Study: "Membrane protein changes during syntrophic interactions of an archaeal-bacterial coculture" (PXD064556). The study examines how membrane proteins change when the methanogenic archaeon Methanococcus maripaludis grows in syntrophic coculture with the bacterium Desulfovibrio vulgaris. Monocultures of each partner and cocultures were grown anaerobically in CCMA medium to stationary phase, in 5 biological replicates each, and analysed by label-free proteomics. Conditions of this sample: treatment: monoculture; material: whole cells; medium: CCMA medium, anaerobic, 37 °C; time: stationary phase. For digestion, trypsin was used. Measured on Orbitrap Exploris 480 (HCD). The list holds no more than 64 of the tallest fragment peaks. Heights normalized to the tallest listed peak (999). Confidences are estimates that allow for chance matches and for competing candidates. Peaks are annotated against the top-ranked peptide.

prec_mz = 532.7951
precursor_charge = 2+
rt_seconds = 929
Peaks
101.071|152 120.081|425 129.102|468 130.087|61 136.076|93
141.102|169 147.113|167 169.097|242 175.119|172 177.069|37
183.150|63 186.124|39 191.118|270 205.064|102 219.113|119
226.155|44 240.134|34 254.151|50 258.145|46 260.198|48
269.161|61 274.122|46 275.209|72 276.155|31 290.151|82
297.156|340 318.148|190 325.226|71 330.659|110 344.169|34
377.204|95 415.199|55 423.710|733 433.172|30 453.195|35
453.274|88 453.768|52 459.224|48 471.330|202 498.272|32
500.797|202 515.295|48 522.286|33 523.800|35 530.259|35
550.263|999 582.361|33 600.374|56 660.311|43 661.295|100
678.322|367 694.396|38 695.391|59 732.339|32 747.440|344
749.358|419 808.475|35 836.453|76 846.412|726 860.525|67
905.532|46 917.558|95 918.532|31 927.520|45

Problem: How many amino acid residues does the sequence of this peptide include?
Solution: 9 amino acid residues.

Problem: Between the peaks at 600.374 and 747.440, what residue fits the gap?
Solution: Here the gap is 147.066, a match for phenylalanine (F) with its residue mass of 147.068.

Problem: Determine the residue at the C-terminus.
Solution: Lysine, K.

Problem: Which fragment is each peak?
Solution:
immonium F 120.081
y1-H2O 129.102
y1-NH3 130.087
y1 147.113
a2 177.069
b2 205.064
b3-CH4SO 254.151
y2 275.209
a3 290.151
b3 318.148
internal PVK 325.226
y4 471.330
p-CH4SO(2+) 500.797
b5-CH4SO 530.259
y5-H2O 582.361
y5 600.374
y6 747.440
y7 860.525

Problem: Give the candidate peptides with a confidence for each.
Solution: M(+15.99)GIFEPVKK
Assignment confidence: 0.99